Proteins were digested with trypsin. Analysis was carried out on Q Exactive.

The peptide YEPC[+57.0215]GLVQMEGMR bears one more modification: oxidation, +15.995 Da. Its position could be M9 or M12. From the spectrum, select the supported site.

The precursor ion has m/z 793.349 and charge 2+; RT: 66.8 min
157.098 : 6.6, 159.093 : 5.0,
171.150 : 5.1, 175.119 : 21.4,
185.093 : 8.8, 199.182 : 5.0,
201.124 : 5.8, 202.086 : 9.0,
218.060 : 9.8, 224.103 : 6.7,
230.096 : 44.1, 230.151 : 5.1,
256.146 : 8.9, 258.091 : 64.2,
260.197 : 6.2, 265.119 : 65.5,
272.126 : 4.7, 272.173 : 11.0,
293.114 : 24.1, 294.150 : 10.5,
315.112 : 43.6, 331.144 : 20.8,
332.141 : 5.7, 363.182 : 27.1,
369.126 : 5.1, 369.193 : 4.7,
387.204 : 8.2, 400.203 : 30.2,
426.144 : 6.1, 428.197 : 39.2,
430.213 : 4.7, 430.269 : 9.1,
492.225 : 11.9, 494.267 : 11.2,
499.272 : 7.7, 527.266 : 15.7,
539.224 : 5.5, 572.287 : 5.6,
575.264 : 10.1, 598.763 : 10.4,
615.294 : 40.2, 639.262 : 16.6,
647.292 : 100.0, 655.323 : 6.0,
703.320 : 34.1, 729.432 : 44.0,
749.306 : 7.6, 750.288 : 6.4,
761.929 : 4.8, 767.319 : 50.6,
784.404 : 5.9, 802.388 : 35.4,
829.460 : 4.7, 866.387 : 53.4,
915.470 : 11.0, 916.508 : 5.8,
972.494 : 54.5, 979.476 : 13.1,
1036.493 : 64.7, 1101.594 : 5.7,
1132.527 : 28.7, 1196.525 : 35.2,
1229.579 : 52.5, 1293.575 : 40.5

When tested against y3 at 363.182 and y4 at 492.225, the placement at M9 holds and the placement at M12 does not. Result: site M9, YEPC[+57.0215]GLVQM[+15.9949]EGMR.

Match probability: 99%
Fragment assignments: 175.119 -> y1, 218.060 -> internal-C[+57.0215]G, 230.096 -> internal-PC[+57.0215]-28, 258.091 -> internal-PC[+57.0215], 265.119 -> a2, 293.114 -> b2, 315.112 -> internal-PC[+57.0215]G, 331.144 -> internal-C[+57.0215]GL, 363.182 -> y3, 428.197 -> internal-PC[+57.0215]GL, 430.213 -> internal-C[+57.0215]GLV, 492.225 -> y4, 527.266 -> internal-PC[+57.0215]GLV, 575.264 -> y5-64, 598.763 -> y10^2+, 615.294 -> y11-64^2+, 639.262 -> y5, 647.292 -> y11^2+, 655.323 -> internal-PC[+57.0215]GLVQ, 703.320 -> y6-64, 749.306 -> y6-18, 750.288 -> y6-17, 767.319 -> y6, 802.388 -> y7-64, 866.387 -> y7, 915.470 -> y8-64, 972.494 -> y9-64, 979.476 -> y8, 1036.493 -> y9, 1132.527 -> y10-64, 1196.525 -> y10, 1229.579 -> y11-64, 1293.575 -> y11